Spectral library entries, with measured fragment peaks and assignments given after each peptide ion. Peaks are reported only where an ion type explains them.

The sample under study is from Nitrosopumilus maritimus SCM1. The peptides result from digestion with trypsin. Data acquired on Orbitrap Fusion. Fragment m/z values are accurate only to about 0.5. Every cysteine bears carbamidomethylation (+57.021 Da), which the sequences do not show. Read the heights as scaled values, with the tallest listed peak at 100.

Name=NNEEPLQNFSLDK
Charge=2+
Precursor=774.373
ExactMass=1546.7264
mass/charge | Abundance (%) | ion
----- | ----- | -----
1061.61 | 100 | y9
1062.65 | 68 | y9 isotope
229.10 | 40 | b2
358.19 | 32 | b3
1190.69 | 25 | y10
341.16 | 20 | b3-17
1191.69 | 17 | y10 isotope
212.12 | 14 | b2-17
470.23 | 13 | b4-17
723.39 | 13 | y6
487.25 | 12 | b4
1319.72 | 11 | y11
462.26 | 11 | y4
531.36 | 10 | y9^2+
851.46 | 10 | y7
262.14 | 10 | y2
359.14 | 8 | b3 isotope
147.11 | 8 | y1
1044.57 | 8 | y9-17
244.10 | 7 | y2-18
1172.62 | 7 | y10-18
609.39 | 7 | y5
964.56 | 7 | y8
852.48 | 7 | y7 isotope
129.13 | 7 | y1-18
834.48 | 6 | y7-17
Confidence in the match: very strong, 99%

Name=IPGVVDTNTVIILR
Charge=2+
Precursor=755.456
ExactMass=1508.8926
mass/charge | Abundance (%) | ion
----- | ----- | -----
698.97 | 100 | y13^2+
1143.75 | 61 | y10
1044.68 | 57 | y9
1144.73 | 34 | y10 isotope
1299.85 | 34 | y12
929.65 | 25 | y8
339.24 | 21 | a4
1045.67 | 19 | y9 isotope
367.25 | 19 | b4
1300.82 | 18 | y12 isotope
183.15 | 11 | a2
828.63 | 10 | y7
1242.73 | 8 | y11
268.17 | 8 | b3
930.61 | 8 | y8 isotope
175.13 | 7 | y1
514.36 | 7 | y4
211.13 | 7 | b2
288.19 | 6 | y2
689.98 | 6 | y13-18^2+
654.39 | 6 | a7
270.17 | 5 | y2-18
1396.90 | 5 | y13
829.57 | 5 | y7 isotope
1397.83 | 5 | y13 isotope
1281.76 | 4 | y12-18
714.51 | 4 | y6
996.61 | 4 | b10
368.20 | 4 | b4 isotope
Confidence in the match: very strong, 99%

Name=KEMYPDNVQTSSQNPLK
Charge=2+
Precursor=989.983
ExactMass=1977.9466
mass/charge | Abundance (%) | ion
----- | ----- | -----
1428.76 | 100 | y13 isotope
1427.77 | 98 | y13
552.32 | 75 | b4
357.31 | 41 | y3
764.33 | 35 | b6
773.49 | 21 | y7
524.30 | 18 | a4
1002.46 | 18 | y9
874.41 | 17 | y8
1215.63 | 17 | y11
985.51 | 15 | y9-17
1622.84 | 14 | b14
980.98 | 13 | p-18^2+
372.20 | 13 | b3-17
861.52 | 13 | y15^2+ or b7-17
977.39 | 13 | b8
Confidence in the match: very strong, 99%

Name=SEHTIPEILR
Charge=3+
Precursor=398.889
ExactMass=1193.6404
mass/charge | Abundance (%) | ion
----- | ----- | -----
401.36 | 100 | y3
530.37 | 85 | y4
627.44 | 61 | y5
437.22 | 60 | b4-18
314.26 | 52 | y5^2+
175.16 | 51 | y1
288.28 | 44 | y2
455.23 | 39 | b4
354.21 | 31 | b3
550.31 | 29 | b5-18
628.43 | 28 | y5 isotope
531.38 | 27 | y4 isotope
199.15 | 24 | b2-18
402.33 | 24 | y3 isotope
271.19 | 23 | y2-17
110.11 | 23 | imm. H
568.35 | 19 | b5
336.13 | 14 | b3-18
551.32 | 12 | b5-18 isotope
456.24 | 11 | b4 isotope
158.14 | 9 | y1-17
157.14 | 9 | y1-18
324.26 | 8 | b6-18^2+
Confidence in the match: very strong, 99%

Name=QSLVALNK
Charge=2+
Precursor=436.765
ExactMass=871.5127
mass/charge | Abundance (%) | ion
----- | ----- | -----
445.35 | 100 | y4
129.20 | 96 | y1-18
261.23 | 71 | y2
427.82 | 68 | p-18^2+
147.19 | 64 | y1
544.40 | 54 | y5
481.34 | 46 | b5-18
410.35 | 34 | b4-18
374.34 | 33 | y3
198.16 | 28 | b2-18
244.22 | 28 | y2-17
726.47 | 27 | b7
243.21 | 26 | y2-18
657.45 | 23 | y6
446.35 | 23 | y4 isotope
101.17 | 20 | a1
311.26 | 19 | b3-18
594.40 | 19 | b6-18
357.31 | 19 | y3-17
744.52 | 19 | y7
545.40 | 17 | y5 isotope
727.45 | 16 | b7 isotope
708.42 | 16 | b7-18
Confidence in the match: very strong, 99%

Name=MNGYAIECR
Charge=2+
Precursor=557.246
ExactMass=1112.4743
mass/charge | Abundance (%) | ion
----- | ----- | -----
648.40 | 100 | y5
868.48 | 73 | y7
577.37 | 39 | y4
869.44 | 38 | y7 isotope
464.21 | 31 | y3
335.22 | 29 | y2
982.56 | 28 | y8
811.46 | 28 | y6
649.31 | 28 | y5 isotope
983.48 | 22 | y8 isotope
303.14 | 19 | b3
246.11 | 17 | b2
136.12 | 13 | imm. Y
229.09 | 12 | b2-17
578.23 | 10 | y4 isotope
175.11 | 8 | y1
965.44 | 7 | y8-17
438.23 | 7 | a4
286.13 | 7 | b3-17
812.46 | 6 | y6 isotope
318.12 | 6 | y2-17
447.16 | 6 | y3-17
285.17 | 5 | b3-18
548.28 | 5 | p-18^2+
631.31 | 5 | y5-17
218.15 | 4 | a2
966.47 | 4 | y8-17 isotope
520.22 | 3 | b5-17
Confidence in the match: very strong, 99%